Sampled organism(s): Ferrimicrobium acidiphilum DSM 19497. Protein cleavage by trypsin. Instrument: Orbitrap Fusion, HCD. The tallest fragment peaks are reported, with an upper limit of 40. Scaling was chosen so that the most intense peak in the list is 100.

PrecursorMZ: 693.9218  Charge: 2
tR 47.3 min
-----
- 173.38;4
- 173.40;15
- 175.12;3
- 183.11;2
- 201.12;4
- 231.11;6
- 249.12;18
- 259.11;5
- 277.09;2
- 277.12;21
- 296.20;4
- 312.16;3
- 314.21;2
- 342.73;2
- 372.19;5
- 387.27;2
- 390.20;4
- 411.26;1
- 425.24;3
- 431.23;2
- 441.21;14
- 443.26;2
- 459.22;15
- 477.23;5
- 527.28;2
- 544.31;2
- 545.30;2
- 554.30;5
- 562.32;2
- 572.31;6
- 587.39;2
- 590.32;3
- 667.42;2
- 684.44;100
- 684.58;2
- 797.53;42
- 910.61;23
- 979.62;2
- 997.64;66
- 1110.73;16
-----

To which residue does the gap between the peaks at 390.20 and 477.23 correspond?
Peak-to-peak difference 87.03; matches serine (S), residue mass 87.03.

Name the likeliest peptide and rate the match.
{"EFISLLPSILVR": "almost certain"}

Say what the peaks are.
175.12 = y1, 183.11 = int IS-H2O, 201.12 = int IS, 249.12 = a2, 259.11 = b2-H2O, 277.12 = b2, 296.20 = int ISL-H2O, 314.21 = int ISL, 342.73 = y6 2+, 372.19 = b3-H2O, 387.27 = y3, 390.20 = b3, 459.22 = b4-H2O, 477.23 = b4, 562.32 = a5, 572.31 = b5-H2O, 587.39 = y5, 590.32 = b5, 667.42 = y6-NH3, 684.44 = y6, 797.53 = y7, 910.61 = y8, 979.62 = y9-H2O, 997.64 = y9, 1110.73 = y10

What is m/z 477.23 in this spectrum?
m/z: 477.23 | Ion: b4 | Description: the first 4 residues (EFIS), charge 1+

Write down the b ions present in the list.
b2, b3, b4 and b5.

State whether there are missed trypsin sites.
None.

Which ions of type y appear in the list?
y1, y3, y5, y6, y7, y8, y9 and y10.